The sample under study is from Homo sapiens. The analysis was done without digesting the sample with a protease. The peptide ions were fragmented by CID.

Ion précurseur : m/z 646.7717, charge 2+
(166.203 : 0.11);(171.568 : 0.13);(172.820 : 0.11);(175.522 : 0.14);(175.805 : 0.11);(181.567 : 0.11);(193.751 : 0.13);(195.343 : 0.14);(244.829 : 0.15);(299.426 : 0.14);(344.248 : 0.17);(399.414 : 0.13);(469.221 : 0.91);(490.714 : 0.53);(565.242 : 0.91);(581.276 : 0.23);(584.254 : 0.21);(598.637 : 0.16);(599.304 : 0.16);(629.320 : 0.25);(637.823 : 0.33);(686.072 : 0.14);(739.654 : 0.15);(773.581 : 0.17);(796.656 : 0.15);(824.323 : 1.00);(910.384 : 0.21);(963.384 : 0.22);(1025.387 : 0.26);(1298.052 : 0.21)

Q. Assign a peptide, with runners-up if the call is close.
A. [Gln->pyro-Glu]-QRDYYDRMY
Certainty: 99%

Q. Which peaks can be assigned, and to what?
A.
- y3, 469.221
- b7 2+, 490.714
- y4, 584.254
- b6, 824.323
- y6, 910.384
- b7-NH3, 963.384
- y7, 1025.387

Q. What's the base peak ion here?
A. The signal at m/z 824.323 is annotated b6: the first 6 residues (QRDYYD), charge 1+.

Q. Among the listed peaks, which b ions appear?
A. b6 and b7.

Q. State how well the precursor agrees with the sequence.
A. The m/z calculates to 646.7719, so the error is -0.3 ppm.